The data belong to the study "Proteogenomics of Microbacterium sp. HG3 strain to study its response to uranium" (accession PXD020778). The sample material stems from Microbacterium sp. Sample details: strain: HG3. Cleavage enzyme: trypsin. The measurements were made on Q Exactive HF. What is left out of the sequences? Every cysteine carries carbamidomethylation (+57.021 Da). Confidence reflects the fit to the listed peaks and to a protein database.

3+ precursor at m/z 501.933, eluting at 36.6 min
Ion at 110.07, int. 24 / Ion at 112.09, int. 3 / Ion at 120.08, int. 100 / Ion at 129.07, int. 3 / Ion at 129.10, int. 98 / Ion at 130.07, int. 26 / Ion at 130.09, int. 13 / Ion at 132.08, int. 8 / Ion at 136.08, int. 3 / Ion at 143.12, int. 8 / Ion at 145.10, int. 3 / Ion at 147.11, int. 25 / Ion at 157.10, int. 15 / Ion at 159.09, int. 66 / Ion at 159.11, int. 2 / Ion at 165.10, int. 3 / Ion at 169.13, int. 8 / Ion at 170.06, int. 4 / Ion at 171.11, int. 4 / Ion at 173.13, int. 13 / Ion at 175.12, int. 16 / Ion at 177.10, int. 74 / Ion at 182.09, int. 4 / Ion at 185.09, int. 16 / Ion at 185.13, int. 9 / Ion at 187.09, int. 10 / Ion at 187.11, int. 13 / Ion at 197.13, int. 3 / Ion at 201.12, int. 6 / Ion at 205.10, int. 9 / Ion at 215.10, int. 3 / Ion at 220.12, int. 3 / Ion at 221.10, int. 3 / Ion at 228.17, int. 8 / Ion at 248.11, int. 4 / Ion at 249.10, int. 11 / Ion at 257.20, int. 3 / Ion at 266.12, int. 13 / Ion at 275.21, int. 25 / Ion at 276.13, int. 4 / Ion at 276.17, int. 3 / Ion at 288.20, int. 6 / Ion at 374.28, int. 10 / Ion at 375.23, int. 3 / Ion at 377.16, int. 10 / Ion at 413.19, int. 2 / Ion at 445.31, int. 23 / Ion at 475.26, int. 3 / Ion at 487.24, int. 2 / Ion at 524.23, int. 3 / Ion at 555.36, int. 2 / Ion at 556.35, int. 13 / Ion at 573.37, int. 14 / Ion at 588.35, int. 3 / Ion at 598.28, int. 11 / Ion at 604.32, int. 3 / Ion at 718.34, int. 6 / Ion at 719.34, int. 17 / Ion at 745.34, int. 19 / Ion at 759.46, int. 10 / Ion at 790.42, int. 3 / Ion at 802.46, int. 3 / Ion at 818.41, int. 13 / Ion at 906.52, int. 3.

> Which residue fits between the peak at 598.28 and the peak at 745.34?
A gap of 147.06 fits phenylalanine (F), residue mass 147.07.

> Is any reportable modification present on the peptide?
No modifications to list.

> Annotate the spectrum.
| m/z | ion |
|---|---|
| 147.11 | y1 +K |
| 275.21 | y2 +K |
| 374.28 | y3 +V |
| 445.31 | y4 +A |
| 573.37 | y5 +Q |
| 759.46 | y6 +W |
| 906.52 | y7 +F |
| 205.10 | b2 +GF |
| 598.28 | b5 +QHQ |
| 745.34 | b6 +F |
| 129.10 | y1-H2O |
| 130.09 | y1-NH3 |
| 257.20 | y2-H2O |
| 556.35 | y5-NH3 |
| 187.09 | b2-H2O |
| 177.10 | a2 |
| 143.12 | int. AV-CO |
| 171.11 | int. AV |
| 228.17 | int. VK |
| 266.12 | int. QH |
| 276.13 | int. FQ |
| 413.19 | int. FQH |
| 110.07 | imm H |
| 120.08 | imm F |
| 159.09 | imm W |

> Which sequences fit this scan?
GFQHQFWQAVKK
Estimated probability: 99%

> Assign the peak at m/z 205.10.
For m/z 205.10, the assignment is b2: the first 2 residues (GF), charge 1+.

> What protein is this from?
ABC transporter substrate-binding protein (NMQ05_16040, A0ACD4B5K0, Microbacterium maritypicum), residues 52 to 63 (not unique: other genes encoding it, 1).

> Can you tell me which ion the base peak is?
m/z 120.08 is labelled imm F, which refers to the immonium ion of phenylalanine.